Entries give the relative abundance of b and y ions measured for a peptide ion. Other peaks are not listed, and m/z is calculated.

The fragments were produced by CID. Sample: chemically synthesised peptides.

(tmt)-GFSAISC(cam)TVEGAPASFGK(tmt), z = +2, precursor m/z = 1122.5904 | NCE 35
<peaks>
1. 376.276[5] y_1+
2. 433.297[11] y_2+
3. 434.260[8] b_2+
4. 521.292[14] b_3+
5. 546.798[1] y_9++
6. 580.366[10] y_3+
7. 592.329[27] b_4+
8. 667.398[16] y_4+
9. 705.413[29] b_5+
10. 738.435[3] y_5+
11. 792.445[11] b_6+
12. 835.488[100] y_6+
13. 906.525[10] y_7+
14. 952.476[7] b_7+
15. 963.546[44] y_8+
16. 1053.524[13] b_8+
17. 1092.589[25] y_9+
18. 1152.592[14] b_9+
19. 1191.657[8] y_10+
20. 1281.635[32] b_10+
21. 1292.705[8] y_11+
22. 1338.656[17] b_11+
23. 1409.693[57] b_12+
24. 1452.735[10] y_12+
25. 1539.767[27] y_13+
26. 1577.783[6] b_14+
27. 1652.852[6] y_14+
28. 1664.815[3] b_15+
29. 1723.889[2] y_15+
30. 1810.921[3] y_16+
31. 1811.884[7] b_16+
32. 1868.905[2] b_17+
</peaks>

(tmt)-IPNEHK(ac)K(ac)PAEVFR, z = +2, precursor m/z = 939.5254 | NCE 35
<peaks>
1. 322.187[1] y_2+
2. 343.254[25] b_1+
3. 421.256[7] y_3+
4. 495.782[2] b_6++
5. 550.298[3] y_4+
6. 554.350[3] b_3+
7. 580.835[4] b_7++
8. 598.333[4] y_9++
9. 621.336[3] y_5+
10. 662.854[1] y_10++
11. 664.880[4] b_9++
12. 683.393[12] b_4+
13. 718.388[44] y_6+
14. 719.875[18] y_11++
15. 729.401[6] b_10++
16. 768.402[100] y_12++
17. 778.935[4] b_11++
18. 820.451[8] b_5+
19. 852.470[3] b_12++
20. 888.494[23] y_7+
21. 990.557[10] b_6+
22. 1058.599[17] y_8+
23. 1160.662[21] b_7+
24. 1195.658[22] y_9+
25. 1324.701[4] y_10+
26. 1328.752[1] b_9+
27. 1438.744[2] y_11+
28. 1457.795[4] b_10+
29. 1535.797[76] y_12+
30. 1556.863[1] b_11+
31. 1703.932[3] b_12+
</peaks>

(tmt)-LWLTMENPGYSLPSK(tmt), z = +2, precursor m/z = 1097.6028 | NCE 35
<peaks>
1. 343.254[10] b_1+
2. 376.276[11] y_1+
3. 463.308[3] y_2+
4. 529.334[29] b_2+
5. 560.361[100] y_3+
6. 642.418[32] b_3+
7. 673.445[19] y_4+
8. 726.374[3] y_11++
9. 743.465[34] b_4+
10. 760.477[29] y_5+
11. 874.506[24] b_5+
12. 923.540[13] y_6+
13. 926.479[2] y_14++
14. 980.561[13] y_7+
15. 1003.548[67] b_6+
16. 1077.614[84] y_8+
17. 1117.591[80] b_7+
18. 1191.657[37] y_9+
19. 1214.644[4] b_8+
20. 1271.666[8] b_9+
21. 1320.700[20] y_10+
22. 1434.729[19] b_10+
23. 1451.740[18] y_11+
24. 1521.761[14] b_11+
25. 1552.788[24] y_12+
26. 1634.845[15] b_12+
27. 1665.872[11] y_13+
28. 1818.930[2] b_14+
29. 1851.951[10] y_14+
</peaks>

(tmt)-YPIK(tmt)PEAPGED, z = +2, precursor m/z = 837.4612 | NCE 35
<peaks>
1. 320.109[1] y_3+
2. 393.234[62] b_1+
3. 417.162[36] y_4+
4. 488.199[10] y_5+
5. 490.286[2] b_2+
6. 529.344[4] b_5++
7. 592.822[3] y_9++
8. 593.865[100] b_6++
9. 603.370[15] b_3+
10. 617.241[1] y_6+
11. 629.384[90] b_7++
12. 641.348[8] y_10++
13. 677.910[7] b_8++
14. 706.421[9] b_9++
15. 714.294[30] y_7+
16. 770.942[73] b_10++
17. 960.628[62] b_4+
18. 1057.681[1] b_5+
19. 1071.552[11] y_8+
20. 1184.636[1] y_9+
21. 1186.724[15] b_6+
22. 1257.761[26] b_7+
23. 1281.689[88] y_10+
</peaks>

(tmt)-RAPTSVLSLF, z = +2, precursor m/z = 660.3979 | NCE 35
<peaks>
1. 279.170[4] y_2+
2. 371.724[4] b_5++
3. 386.271[4] b_1+
4. 421.258[14] b_6++
5. 457.308[2] b_2+
6. 477.800[38] b_7++
7. 479.286[1] y_4+
8. 521.316[100] b_8++
9. 578.355[54] y_5+
10. 742.441[3] b_5+
11. 841.509[15] b_6+
12. 863.487[2] y_8+
13. 954.593[21] b_7+
14. 1041.625[20] b_8+
15. 1154.709[3] b_9+
</peaks>

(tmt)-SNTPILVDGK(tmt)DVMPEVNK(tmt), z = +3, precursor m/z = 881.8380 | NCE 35
<peaks>
1. 317.202[1] b_1+
2. 376.276[5] y_1+
3. 431.245[4] b_2+
4. 473.765[4] y_6++
5. 490.319[5] y_2+
6. 532.293[9] b_3+
7. 589.387[8] y_3+
8. 629.346[2] b_4+
9. 718.430[2] y_4+
10. 742.430[13] b_5+
11. 759.442[2] y_9++
12. 787.952[100] y_10++
13. 799.961[56] b_11++
14. 815.482[37] y_5+
15. 845.466[8] y_11++
16. 849.496[22] b_12++
17. 855.514[7] b_6+
18. 895.000[3] y_12++
19. 915.016[35] b_13++
20. 946.523[12] y_6+
21. 951.542[5] y_13++
22. 954.582[7] b_7+
23. 1028.063[4] b_15++
24. 1045.591[15] y_7+
25. 1056.611[23] y_15++
26. 1069.609[44] b_8+
27. 1077.598[5] b_16++
28. 1107.134[4] y_16++
29. 1126.631[1] b_9+
30. 1134.619[5] b_17++
31. 1160.618[5] y_8+
32. 1164.156[4] y_17++
33. 1574.898[1] y_10+
</peaks>

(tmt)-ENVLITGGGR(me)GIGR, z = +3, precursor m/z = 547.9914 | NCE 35
<peaks>
1. 175.119[3] y_1+
2. 232.140[2] y_2+
3. 286.685[1] y_5++
4. 315.196[2] y_6++
5. 343.706[7] y_7++
6. 345.224[2] y_3+
7. 359.213[9] b_1+
8. 372.217[3] y_8++
9. 402.246[18] y_4+
10. 422.741[7] y_9++
11. 473.256[19] b_2+
12. 479.283[7] y_10++
13. 535.825[13] y_11++
14. 572.324[56] b_3+
15. 585.359[8] y_12++
16. 620.864[6] b_10++
17. 629.384[1] y_6+
18. 642.381[17] y_13++
19. 649.375[4] b_11++
20. 685.408[61] b_4+
21. 686.406[20] y_7+
22. 705.917[8] b_12++
23. 734.428[26] b_13++
24. 743.427[100] y_8+
25. 798.492[23] b_5+
26. 844.475[4] y_9+
27. 899.540[3] b_6+
28. 957.559[2] y_10+
29. 1013.583[2] b_8+
30. 1070.604[2] b_9+
</peaks>

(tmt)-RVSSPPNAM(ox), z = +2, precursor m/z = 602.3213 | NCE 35
<peaks>
1. 484.280[25] b_7++
2. 485.340[25] b_2+
3. 519.798[100] b_8++
4. 545.239[50] y_5+
5. 572.372[12] b_3+
6. 659.404[38] b_4+
7. 1038.589[12] b_8+
</peaks>

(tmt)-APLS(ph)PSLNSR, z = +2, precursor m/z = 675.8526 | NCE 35
<peaks>
1. 262.151[12] y_2+
2. 301.207[100] b_1+
3. 376.194[37] y_3+
4. 398.260[2] b_2+
5. 477.226[4] y_8++
6. 489.278[29] y_4+
7. 511.344[16] b_3+
8. 525.753[10] y_9++
9. 576.310[6] y_5+
10. 840.361[5] y_7+
11. 862.427[3] b_6+
12. 953.445[58] y_8+
13. 975.511[7] b_7+
14. 1050.498[67] y_9+
15. 1089.554[12] b_8+
16. 1176.586[3] b_9+
</peaks>

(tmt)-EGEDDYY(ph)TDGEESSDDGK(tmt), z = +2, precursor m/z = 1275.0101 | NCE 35
<peaks>
1. 376.276[5] y_1+
2. 433.297[48] y_2+
3. 545.277[7] b_3+
4. 548.324[20] y_3+
5. 660.304[40] b_4+
6. 663.351[3] y_4+
7. 684.802[3] y_11++
8. 750.383[10] y_5+
9. 775.331[56] b_5+
10. 806.317[3] y_12++
11. 837.415[22] y_6+
12. 938.394[11] b_6+
13. 945.362[4] y_14++
14. 966.458[11] y_7+
15. 1002.875[5] y_15++
16. 1067.397[5] y_16++
17. 1095.500[4] y_8+
18. 1152.522[100] y_9+
19. 1181.424[20] b_7+
20. 1368.596[9] y_11+
21. 1397.498[87] b_9+
22. 1454.520[4] b_10+
23. 1583.562[5] b_11+
24. 1611.626[8] y_12+
25. 1712.605[15] b_12+
26. 1774.689[28] y_13+
27. 1799.637[3] b_13+
28. 1889.716[13] y_14+
</peaks>

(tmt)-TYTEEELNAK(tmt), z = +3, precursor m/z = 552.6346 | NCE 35
<peaks>
1. 281.182[1] y_3++
2. 337.724[7] y_4++
3. 376.276[100] y_1+
4. 402.245[9] y_5++
5. 447.313[64] y_2+
6. 466.766[21] y_6++
7. 494.281[14] b_2+
8. 531.287[29] y_7++
9. 561.356[96] y_3+
10. 581.811[1] y_8++
11. 595.329[4] b_3+
12. 674.440[16] y_4+
13. 724.371[12] b_4+
14. 803.482[5] y_5+
15. 853.414[5] b_5+
16. 932.525[1] y_6+
17. 982.457[4] b_6+
</peaks>